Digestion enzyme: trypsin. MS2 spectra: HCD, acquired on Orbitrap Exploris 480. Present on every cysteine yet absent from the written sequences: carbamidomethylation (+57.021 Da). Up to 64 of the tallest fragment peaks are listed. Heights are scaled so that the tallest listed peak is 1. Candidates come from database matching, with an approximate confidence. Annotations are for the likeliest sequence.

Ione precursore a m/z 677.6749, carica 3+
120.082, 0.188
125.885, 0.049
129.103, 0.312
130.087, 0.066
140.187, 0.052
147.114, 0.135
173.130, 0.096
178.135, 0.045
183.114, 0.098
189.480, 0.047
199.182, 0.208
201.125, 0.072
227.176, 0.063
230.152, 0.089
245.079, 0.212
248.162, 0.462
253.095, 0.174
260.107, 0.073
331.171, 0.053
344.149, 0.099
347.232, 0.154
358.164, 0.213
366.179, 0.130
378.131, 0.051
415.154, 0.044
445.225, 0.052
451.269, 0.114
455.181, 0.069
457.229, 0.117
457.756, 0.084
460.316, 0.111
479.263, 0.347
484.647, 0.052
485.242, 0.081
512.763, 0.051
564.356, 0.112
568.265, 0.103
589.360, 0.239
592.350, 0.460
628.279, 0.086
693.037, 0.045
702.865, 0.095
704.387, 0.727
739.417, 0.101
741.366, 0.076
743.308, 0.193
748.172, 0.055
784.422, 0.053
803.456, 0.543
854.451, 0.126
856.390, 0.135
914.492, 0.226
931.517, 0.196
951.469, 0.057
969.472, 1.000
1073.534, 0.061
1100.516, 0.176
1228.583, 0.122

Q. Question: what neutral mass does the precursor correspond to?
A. That works out to 2030.003 Da: (m/z − 1.00728) × 3.

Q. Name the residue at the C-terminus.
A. It is lysine (K).

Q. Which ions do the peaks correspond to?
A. 120.082 = Imm-F; 129.103 = y1-H2O; 130.087 = y1-NH3; 147.114 = y1; 173.130 = int VT-CO; 183.114 = int VT-H2O; 199.182 = a2; 201.125 = int VT; 227.176 = b2; 230.152 = y2-H2O; 245.079 = int DE; 248.162 = y2; 253.095 = int DH; 260.107 = int MQ; 344.149 = int VDE; 347.232 = y3; 358.164 = int DEL; 366.179 = int IDH; 378.131 = int FDD; 451.269 = a4; 457.229 = int VDEL; 460.316 = y4; 479.263 = b4; 485.242 = b8^2; 564.356 = a5; 589.360 = y5; 592.350 = b5; 704.387 = y6; 739.417 = b6; 803.456 = y7; 854.451 = b7; 914.492 = y8-NH3; 931.517 = y8; 951.469 = b8-H2O; 969.472 = b8; 1100.516 = b9; 1228.583 = b10

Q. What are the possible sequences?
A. IIDHIFDDMQVDELVTK (99%)

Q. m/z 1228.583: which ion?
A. The peak at m/z 1228.583 is b10: the first 10 residues (IIDHIFDDMQ), charge 1+.

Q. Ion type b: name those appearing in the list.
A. b2, b4, b5, b6, b7, b8, b9 and b10.